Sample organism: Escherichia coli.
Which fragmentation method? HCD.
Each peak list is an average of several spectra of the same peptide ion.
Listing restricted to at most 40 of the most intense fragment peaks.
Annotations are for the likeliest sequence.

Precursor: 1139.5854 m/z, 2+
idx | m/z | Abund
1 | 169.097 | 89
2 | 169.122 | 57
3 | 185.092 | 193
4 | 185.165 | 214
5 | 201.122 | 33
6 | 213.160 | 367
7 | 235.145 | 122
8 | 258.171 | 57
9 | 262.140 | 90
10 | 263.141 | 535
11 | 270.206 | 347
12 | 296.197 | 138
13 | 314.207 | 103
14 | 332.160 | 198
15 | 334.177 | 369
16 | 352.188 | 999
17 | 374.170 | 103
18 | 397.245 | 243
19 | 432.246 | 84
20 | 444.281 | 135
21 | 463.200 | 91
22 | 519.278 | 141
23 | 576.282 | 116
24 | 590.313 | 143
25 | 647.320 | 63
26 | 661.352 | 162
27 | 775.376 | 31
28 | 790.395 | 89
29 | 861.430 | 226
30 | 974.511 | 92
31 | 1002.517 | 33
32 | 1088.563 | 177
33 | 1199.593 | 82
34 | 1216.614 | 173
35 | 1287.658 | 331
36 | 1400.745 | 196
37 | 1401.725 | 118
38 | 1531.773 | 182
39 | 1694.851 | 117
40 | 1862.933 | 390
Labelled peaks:
y2 +DK: 262.140
y4 +GI: 432.246
y5 +S: 519.278
y6 +A: 590.313
y7 +A: 661.352
y8 +E: 790.395
y9 +A: 861.430
y10 +I: 974.511
y11 +N: 1088.563
y14 +LAQ(deam): 1401.725
b2 +IV: 213.160
b3 +T: 314.207
y12-H2O: 1199.593
b3-H2O: 296.197
b4-H2O: 397.245
a2: 185.165
internal-PA: 169.097
internal-VT: 201.122
internal-PAY: 332.160
internal-PAYM: 463.200
internal-PAYML: 576.282
internal-PAYMLA: 647.320
Rank 1: IVTTPAYMLAQ(deam)NIAEAASGIDK
Reliability: confident
Runners-up: none found
Molecular formula: C100H164N24O34S | Cleavages seen: 12 of 21